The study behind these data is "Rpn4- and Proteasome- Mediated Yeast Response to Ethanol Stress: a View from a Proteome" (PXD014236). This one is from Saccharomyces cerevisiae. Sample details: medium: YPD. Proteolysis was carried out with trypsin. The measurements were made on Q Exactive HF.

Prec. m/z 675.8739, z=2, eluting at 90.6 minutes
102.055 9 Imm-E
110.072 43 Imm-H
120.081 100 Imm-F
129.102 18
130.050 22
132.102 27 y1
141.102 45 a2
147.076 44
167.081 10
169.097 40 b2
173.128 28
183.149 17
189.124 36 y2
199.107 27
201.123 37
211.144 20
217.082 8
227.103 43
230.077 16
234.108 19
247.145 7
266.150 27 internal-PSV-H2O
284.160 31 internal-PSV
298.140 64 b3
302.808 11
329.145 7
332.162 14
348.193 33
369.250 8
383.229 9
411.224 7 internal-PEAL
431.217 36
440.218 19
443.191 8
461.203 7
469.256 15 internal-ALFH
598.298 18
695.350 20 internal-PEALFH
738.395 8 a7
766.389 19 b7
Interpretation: APEALFHPSVLGL 40%
Measured neutral mass: 1349.733 Da